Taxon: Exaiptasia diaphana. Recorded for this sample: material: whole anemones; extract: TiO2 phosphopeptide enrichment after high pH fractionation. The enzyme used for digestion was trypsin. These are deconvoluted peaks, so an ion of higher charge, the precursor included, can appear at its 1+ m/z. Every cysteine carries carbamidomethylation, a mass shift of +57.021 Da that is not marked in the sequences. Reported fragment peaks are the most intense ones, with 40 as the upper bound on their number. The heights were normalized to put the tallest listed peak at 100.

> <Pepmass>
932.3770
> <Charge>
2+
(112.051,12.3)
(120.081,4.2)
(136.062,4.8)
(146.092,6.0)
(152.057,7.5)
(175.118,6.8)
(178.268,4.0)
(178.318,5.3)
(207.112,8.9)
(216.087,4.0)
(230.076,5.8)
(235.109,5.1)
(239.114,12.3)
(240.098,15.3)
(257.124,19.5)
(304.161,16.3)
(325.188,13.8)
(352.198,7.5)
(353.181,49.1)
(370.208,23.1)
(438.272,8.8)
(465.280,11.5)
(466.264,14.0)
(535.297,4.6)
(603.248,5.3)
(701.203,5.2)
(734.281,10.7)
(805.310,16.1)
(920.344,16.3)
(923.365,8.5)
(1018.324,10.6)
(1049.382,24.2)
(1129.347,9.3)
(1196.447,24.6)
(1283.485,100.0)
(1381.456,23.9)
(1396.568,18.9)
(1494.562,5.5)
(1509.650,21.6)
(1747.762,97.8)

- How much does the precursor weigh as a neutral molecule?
  1862.739 Da. Working: subtract the proton mass 1.00728 from the m/z, then multiply by 2.

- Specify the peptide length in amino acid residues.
  Peptide length = 15 residues.

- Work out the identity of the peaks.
  y1 175.118, y2 304.161, y5 701.203, y8 1018.324, y11 1381.456, y12 1494.562, b2 257.124, b3 370.208, y5-H3PO4 603.248, y6-H3PO4 734.281, y7-H3PO4 805.310, y8-H3PO4 920.344, y9-H3PO4 1049.382, y9-H2O 1129.347, y10-H3PO4 1196.447, y11-H3PO4 1283.485, y12-H3PO4 1396.568, y13-H3PO4 1509.650, b2-H2O 239.114, b2-NH3 240.098, b3-H2O 352.198, b3-NH3 353.181, b4-H2O 465.280, b4-NH3 466.264, p-H2O^2 923.365, internal SF-CO 207.112, internal SF 235.109, imm. F 120.081

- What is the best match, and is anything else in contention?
  QQLISFEDAMS[Phospho]DDER, very high, 99%

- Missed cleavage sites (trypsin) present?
  Zero.

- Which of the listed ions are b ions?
  b2 and b3.

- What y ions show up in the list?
  y1, y2, y5, y8, y11 and y12.